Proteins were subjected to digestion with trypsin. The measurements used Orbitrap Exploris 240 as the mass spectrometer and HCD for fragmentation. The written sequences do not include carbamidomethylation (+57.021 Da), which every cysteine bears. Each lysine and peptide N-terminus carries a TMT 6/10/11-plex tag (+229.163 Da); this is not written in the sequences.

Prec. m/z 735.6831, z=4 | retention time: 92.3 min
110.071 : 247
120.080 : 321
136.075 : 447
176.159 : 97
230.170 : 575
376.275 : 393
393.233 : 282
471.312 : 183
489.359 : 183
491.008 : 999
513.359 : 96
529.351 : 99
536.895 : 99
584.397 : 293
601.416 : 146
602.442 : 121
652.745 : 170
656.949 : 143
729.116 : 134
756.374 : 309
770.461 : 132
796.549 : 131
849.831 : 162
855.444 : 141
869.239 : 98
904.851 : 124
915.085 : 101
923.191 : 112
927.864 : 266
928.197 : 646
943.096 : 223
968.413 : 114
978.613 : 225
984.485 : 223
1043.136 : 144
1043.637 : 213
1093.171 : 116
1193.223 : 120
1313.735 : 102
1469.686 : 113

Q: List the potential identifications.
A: {"YYAEVEAGIEDLRELLLKK": "98%"}

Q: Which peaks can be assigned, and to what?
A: 136.075 = Y immonium | 230.170 = cleaved tag | 376.275 = y1+ | 393.233 = b1+ | 491.008 = y8+++ | 529.351 = y9+++ | 536.895 = y5++ | 601.416 = y6++ | 652.745 = y13+++ | 756.374 = b4+ | 849.831 = y18+++ | 855.444 = b5+ | 943.096 = y12++ | 978.613 = y13++ | 984.485 = b6+ | 1043.136 = y14++ | 1043.637 = y14++ 13C | 1469.686 = b11+

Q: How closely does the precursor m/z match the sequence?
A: That is an error of +1.5 ppm, since the calculated m/z is 735.6820.

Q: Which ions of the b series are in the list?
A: b1, b4, b5, b6 and b11.